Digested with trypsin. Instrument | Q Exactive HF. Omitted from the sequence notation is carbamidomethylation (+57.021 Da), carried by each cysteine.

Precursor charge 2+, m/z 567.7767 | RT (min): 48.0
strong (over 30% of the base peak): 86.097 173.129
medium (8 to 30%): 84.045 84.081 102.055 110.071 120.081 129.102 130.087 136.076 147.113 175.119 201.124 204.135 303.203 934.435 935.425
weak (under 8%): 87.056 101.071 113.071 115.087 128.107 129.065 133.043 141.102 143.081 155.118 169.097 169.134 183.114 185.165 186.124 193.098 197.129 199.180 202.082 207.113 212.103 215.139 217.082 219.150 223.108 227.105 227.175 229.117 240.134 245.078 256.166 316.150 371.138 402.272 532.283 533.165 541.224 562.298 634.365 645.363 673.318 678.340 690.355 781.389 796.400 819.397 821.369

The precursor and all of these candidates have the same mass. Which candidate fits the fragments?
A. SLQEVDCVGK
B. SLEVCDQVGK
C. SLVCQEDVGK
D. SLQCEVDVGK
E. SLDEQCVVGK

The answer is E. For the b and y ions, the match counts are 5 for A, 5 for B, 5 for C, 5 for D and 10 for E.

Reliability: 0.99
Fragment annotation:
ion	m/z
a2	173.129
L/I immonium	86.097
y1-H2O	129.102
y8	934.435
b2	201.124
y2	204.135
K-NH3 immonium	84.081
y1	147.113
E-H2O immonium	84.045
y3	303.203
y1-NH3	130.087
E immonium	102.055
y6	690.355
b3	316.150
C(cam) immonium	133.043
Q immonium	101.071
int(DE)	245.078
y5	562.298
y7	819.397
y4	402.272
int(DEQC)	533.165
b2-H2O	183.114
y2-H2O	186.124
int(VVG)	256.166
int(LD)	229.117
int(DE-CO)	217.082